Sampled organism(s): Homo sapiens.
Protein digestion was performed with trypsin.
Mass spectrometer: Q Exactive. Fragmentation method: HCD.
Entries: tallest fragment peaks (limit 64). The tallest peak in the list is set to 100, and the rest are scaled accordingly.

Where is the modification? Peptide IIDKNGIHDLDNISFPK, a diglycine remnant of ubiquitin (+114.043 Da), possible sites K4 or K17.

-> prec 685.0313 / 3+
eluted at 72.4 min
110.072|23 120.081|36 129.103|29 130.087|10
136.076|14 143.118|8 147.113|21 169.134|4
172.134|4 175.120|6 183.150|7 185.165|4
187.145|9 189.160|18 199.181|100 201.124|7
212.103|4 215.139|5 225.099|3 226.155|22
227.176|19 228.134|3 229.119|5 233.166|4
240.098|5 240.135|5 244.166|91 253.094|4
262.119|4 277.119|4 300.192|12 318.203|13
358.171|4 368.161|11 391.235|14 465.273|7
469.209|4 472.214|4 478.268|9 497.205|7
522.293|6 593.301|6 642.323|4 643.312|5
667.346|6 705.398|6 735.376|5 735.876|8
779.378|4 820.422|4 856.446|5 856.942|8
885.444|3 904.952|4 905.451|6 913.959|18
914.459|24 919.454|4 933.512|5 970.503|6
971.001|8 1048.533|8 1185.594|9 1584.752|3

For y1 at 147.113, y2 at 244.166 and y3 at 391.235, K4 gives a match and placement on K17 gives none. The modification is placed on K4, which gives IIDK[+114.0429]NGIHDLDNISFPK.

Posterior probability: 99%
Peak labels:
imm(H)	110.072
imm(F)	120.081
y1-H2O	129.103
y1-NH3	130.087
y1	147.113
a2	199.181
int IS	201.124
int HD-CO	225.099
y2-H2O	226.155
b2	227.176
int NI	228.134
int ID	229.119
y2	244.166
int HD	253.094
int DK[+114.0429]	358.171
y3	391.235
int DK[+114.0429]N	472.214
y4	478.268
y10++	593.301
y6	705.398
y13++	735.376
y13++ iso1	735.876
y7	820.422
y14++	856.446
y14++ iso1	856.942
y15-H2O++	904.952
y15-H2O++ iso1	905.451
y15++	913.959
y15++ iso1	914.459
y8	933.512
y16++	970.503
y16++ iso1	971.001
y9	1048.533
y10	1185.594